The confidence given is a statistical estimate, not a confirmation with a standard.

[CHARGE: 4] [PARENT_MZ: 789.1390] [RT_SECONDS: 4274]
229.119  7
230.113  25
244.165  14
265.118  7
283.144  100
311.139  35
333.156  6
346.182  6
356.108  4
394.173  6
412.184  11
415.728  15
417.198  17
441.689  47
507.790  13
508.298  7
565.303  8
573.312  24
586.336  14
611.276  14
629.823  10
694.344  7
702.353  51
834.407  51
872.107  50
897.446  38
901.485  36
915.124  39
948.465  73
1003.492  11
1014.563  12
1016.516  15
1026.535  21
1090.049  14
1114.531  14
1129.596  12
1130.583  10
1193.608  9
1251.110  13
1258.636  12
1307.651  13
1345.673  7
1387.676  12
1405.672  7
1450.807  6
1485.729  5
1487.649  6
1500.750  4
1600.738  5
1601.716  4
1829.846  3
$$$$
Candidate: FYTQLDAAQMRNDVIEEDLAKEVQNGR
P(correct): 0.99
Runners-up: -
PTMs: none
Chemical formula: C134H213N39O47S
Error: +2.3 ppm
Intensity explained: 65%
Organism: Mus musculus
Fragment matches:
283.144	a2
948.465	b16++
702.353	y6
834.407	y22+++
872.107	y23+++
901.485	y8
311.139	b2
230.113	TQ internal
573.312	y5
415.728	y7++
1251.110	y22++
507.790	y9++
1307.651	y23++
1129.596	y10
1258.636	y11
1387.676	y12
1014.563	y9
412.184	b3
629.823	y11++
1193.608	y21++
565.303	y10++
229.119	LD internal
694.344	y12++
265.118	YT internal
394.173	b3-H2O
346.182	y3
1500.750	y13

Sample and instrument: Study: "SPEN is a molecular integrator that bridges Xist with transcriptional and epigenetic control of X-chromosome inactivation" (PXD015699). The sample analysed here came from Mus musculus. Recorded for this sample: material: nuclear extract; extract: GFP-trap immunoprecipitate. The enzyme used for digestion was trypsin. The measurements used Q Exactive HF-X as the mass spectrometer and HCD for fragmentation.